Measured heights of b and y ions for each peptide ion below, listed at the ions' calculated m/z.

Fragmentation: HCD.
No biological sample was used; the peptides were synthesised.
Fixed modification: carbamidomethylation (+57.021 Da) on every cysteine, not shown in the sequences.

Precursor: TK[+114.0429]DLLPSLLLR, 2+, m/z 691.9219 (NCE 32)
175.12 400 "y1"
288.20 200 "y2"
344.19 1200 "b2"
401.29 300 "y3"
459.22 1000 "b3"
514.37 100 "y4"
572.30 800 "b4"
601.40 300 "y5"
641.40 500 "y10++"
685.39 1300 "b5"
698.46 10000 "y6"
811.54 2500 "y7"
924.62 2000 "y8"
1039.65 6001 "y9"

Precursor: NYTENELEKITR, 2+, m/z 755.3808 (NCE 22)
175.12 1200 "y1"
276.17 2400 "y2"
278.11 4099 "b2"
379.16 1400 "b3"
389.25 2000 "y3"
501.78 400 "y8++"
508.20 900 "b4"
517.35 3401 "y4"
566.30 700 "y9++"
616.83 10000 "y10++"
622.25 500 "b5"
646.39 1500 "y5"
698.36 3000 "y11++"
751.29 1200 "b6"
759.47 2400 "y6"
864.37 500 "b7"
888.51 1200 "y7"
993.42 900 "b8"
1002.56 3401 "y8"
1121.51 400 "b9"
1131.60 2900 "y9"
1232.65 5498 "y10"
1234.59 800 "b10"
1335.64 500 "b11"

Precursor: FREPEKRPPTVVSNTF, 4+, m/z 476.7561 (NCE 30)
166.09 10000 "y1"
263.14 400 "b6+++"
267.13 1300 "y2"
304.18 300 "b2"
330.16 200 "b5++"
413.56 600 "b10+++"
433.22 800 "b3"
446.58 1801 "b11+++"
472.26 1899 "b7++"
479.61 1700 "b12+++"
508.62 1500 "b13+++"
546.63 900 "b14+++"
559.30 300 "y10++"
569.31 200 "b9++"
580.31 700 "b15+++"
619.84 1600 "b10++"
659.31 700 "b5"
669.37 7998 "b11++"
718.90 4299 "b12++"
762.42 2200 "b13++"
819.44 4299 "b14++"

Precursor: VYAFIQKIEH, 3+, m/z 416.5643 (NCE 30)
156.08 10000 "y1"
263.14 2000 "b2"
285.12 2900 "y2"
327.68 600 "y5++"
334.18 500 "b3"
384.22 3999 "y6++"
398.20 2900 "y3"
457.76 7798 "y7++"
493.28 7700 "y8++"
526.30 5298 "y4"
574.81 3501 "y9++"
654.36 6602 "y5"
767.44 7402 "y6"
914.51 3401 "y7"
985.55 1000 "y8"

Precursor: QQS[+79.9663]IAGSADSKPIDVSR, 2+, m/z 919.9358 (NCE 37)
175.12 1300 "y1"
257.12 1200 "b2"
262.15 1000 "y2"
361.22 4800 "y3"
476.25 1200 "y4"
616.32 900 "y12++"
651.84 800 "y13++"
686.38 10000 "y6"
814.48 900 "y7"
901.51 7500 "y8"
1016.54 2600 "y9"
1087.57 1899 "y10"
1174.61 1200 "y11"
1231.63 5898 "y12"
1302.66 5098 "y13"

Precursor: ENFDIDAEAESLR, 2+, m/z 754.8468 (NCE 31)
175.12 1200 "y1"
244.09 3000 "b2"
288.20 200 "y2"
375.24 1300 "y3"
391.16 400 "b3"
502.26 100 "y9++"
504.28 800 "y4"
506.19 1000 "b4"
575.31 2600 "y5"
619.27 200 "b5"
704.36 2500 "y6"
734.30 200 "b6"
775.39 4099 "y7"
890.42 10000 "y8"
1003.51 3101 "y9"
1118.53 3799 "y10"
1265.60 2100 "y11"